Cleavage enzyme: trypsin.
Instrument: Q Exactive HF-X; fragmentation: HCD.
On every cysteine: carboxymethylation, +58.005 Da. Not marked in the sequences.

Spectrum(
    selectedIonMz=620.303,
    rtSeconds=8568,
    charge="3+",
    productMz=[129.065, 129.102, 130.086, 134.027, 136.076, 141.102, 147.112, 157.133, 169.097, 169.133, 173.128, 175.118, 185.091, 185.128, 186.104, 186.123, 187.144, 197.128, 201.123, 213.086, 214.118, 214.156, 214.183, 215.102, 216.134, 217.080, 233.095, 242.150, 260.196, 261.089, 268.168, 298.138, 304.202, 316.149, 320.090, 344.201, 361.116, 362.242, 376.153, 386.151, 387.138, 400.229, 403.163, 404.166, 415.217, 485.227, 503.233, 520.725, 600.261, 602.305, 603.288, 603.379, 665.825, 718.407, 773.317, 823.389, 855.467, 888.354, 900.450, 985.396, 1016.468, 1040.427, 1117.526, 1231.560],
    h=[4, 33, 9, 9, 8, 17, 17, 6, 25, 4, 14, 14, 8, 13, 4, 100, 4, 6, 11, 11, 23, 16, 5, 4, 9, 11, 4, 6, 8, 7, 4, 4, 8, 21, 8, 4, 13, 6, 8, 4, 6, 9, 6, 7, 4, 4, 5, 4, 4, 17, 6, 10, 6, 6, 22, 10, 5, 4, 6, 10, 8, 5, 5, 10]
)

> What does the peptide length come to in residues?
The peptide has 17 residues.

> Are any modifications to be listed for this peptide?
Negative.

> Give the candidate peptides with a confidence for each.
NVTDVVNTCHDAGISKK 99%

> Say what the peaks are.
  129.102 y1-H2O+
  130.086 y1-NH3+
  147.112 y1+
  186.123 a2+
  214.118 b2+
  242.150 AGI internal
  298.138 b3-NH3+
  316.149 VTD internal
  362.242 y3+
  415.217 VTDV internal
  603.379 y6+
  665.825 y12++
  718.407 y7+
  823.389 y15++
  855.467 y8+
  1016.468 y9+
  1117.526 y10+
  1231.560 y11+

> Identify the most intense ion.
At m/z 186.123: a2+, corresponding to the first 2 residues (NV), charge 1+, minus CO.

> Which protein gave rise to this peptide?
RNA-splicing ligase RtcB homolog (Rtcb, Q99LF4, Mus musculus), residues 477 to 493; it is shared, with other genes numbering 2.

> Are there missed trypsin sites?
1: after K16.

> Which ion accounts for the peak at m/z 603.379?
Ion y6+ is the peak at m/z 603.379: the last 6 residues (AGISKK), charge 1+.